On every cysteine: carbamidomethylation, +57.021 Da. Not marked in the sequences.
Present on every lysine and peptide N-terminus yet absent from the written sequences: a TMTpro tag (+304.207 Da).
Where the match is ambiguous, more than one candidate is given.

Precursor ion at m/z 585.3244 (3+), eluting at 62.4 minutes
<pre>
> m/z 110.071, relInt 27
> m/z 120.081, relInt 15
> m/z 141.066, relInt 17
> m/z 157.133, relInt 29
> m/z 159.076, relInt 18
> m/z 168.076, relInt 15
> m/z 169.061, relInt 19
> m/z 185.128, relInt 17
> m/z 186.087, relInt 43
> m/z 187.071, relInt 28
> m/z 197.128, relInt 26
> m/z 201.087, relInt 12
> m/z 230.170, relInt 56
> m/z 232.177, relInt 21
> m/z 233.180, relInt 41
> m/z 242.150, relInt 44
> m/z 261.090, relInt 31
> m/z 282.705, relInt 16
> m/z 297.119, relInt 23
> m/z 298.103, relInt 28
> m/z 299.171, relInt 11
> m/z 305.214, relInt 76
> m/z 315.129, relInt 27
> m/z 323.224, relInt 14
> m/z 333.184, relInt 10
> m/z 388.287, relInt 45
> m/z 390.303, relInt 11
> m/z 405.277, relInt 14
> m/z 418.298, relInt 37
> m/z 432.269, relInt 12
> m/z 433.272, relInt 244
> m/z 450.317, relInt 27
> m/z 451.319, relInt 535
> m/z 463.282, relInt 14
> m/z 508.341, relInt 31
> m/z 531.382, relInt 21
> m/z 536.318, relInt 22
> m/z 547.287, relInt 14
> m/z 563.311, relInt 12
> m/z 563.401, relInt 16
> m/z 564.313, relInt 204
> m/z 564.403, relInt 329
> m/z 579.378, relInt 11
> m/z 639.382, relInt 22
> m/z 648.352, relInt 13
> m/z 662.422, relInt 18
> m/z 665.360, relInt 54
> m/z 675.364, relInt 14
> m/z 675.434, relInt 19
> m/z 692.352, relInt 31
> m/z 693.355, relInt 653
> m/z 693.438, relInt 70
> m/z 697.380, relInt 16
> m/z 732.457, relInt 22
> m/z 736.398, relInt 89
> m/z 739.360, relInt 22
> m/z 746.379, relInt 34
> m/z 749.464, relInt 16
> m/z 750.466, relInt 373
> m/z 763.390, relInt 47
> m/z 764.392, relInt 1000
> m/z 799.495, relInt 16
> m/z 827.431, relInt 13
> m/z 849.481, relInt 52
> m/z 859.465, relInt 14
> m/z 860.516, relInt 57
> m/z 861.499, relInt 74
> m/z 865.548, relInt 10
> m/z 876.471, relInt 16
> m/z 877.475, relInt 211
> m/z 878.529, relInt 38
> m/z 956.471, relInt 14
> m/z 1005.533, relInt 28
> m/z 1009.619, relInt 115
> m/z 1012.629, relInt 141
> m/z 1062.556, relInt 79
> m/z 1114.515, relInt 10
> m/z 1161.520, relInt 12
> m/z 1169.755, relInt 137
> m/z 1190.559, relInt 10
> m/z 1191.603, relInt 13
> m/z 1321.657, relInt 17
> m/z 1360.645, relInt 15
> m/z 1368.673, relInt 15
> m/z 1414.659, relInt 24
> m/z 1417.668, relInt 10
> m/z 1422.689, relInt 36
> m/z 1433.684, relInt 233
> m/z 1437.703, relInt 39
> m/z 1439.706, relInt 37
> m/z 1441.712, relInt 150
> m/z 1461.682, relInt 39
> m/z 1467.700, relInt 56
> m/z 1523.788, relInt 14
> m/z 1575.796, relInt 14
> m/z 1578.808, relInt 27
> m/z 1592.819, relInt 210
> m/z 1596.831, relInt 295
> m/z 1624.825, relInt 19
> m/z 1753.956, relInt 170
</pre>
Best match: none found

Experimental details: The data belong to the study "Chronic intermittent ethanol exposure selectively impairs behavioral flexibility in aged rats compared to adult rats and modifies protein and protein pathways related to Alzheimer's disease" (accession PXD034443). The sample originates from Rattus norvegicus. Recorded for this sample: material: hippocampus; time: aged (70 weeks old at start); tmt mix: ethanol gavage and water gavage rats; fraction: 24. Proteolysis: trypsin. Mass spectrometer: Q Exactive HF.